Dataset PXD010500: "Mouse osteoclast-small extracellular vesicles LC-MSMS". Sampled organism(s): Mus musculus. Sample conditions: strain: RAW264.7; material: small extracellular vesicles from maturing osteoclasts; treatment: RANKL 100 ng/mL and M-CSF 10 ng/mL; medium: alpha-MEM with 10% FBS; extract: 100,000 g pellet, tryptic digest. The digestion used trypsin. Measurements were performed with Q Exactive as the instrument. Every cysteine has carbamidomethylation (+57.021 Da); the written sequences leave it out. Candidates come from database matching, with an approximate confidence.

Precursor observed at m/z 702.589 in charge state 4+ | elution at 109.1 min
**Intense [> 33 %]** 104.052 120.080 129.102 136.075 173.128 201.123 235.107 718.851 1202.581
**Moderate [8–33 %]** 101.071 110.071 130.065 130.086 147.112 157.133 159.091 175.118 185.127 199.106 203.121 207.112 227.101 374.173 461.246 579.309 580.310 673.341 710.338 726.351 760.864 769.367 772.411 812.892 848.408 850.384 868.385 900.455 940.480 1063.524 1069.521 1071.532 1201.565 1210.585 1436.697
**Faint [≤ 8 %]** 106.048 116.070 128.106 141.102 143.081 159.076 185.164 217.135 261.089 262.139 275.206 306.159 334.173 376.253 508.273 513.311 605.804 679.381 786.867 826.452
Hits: {"YAVWFGGSMLASTPEFYQVCHTKK": 0.99}
Mods: only the fixed ones; Formula: C130H187N31O35S2; Monoisotopic mass: 2806.3247 Da; Explained intensity: 61%; Bonds covered: 16 of 23; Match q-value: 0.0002; Protein match: Actin-related protein 3 (Actr3, Q99JY9); Taxon: Mus musculus; Measured neutral mass: 2806.327 Da
Ion assignments: 136.075 -> imm. Y, 718.851 -> y11^2, 104.052 -> imm. M, 120.080 -> imm. F, 129.102 -> y1-H2O, 235.107 -> b2, 227.101 -> internal-PE, 159.091 -> imm. W, 207.112 -> a2, 110.071 -> imm. H, 147.112 -> y1, 199.106 -> internal-TP, 101.071 -> imm. Q, 1436.697 -> y11, 1210.585 -> y9, 772.411 -> y6, 848.408 -> y14^2, 812.892 -> y13^2, 1063.524 -> y8, 673.341 -> y5, 769.367 -> y12^2, 850.384 -> b8-H2O, 710.338 -> y11-NH3^2, 157.133 -> internal-LA-CO, 868.385 -> b8, 130.086 -> y1-NH3, 760.864 -> y12-NH3^2, 185.127 -> internal-LA, 900.455 -> y7, 334.173 -> b3, 605.804 -> y9^2, 376.253 -> y3, 513.311 -> y4, 159.076 -> internal-AS, 275.206 -> y2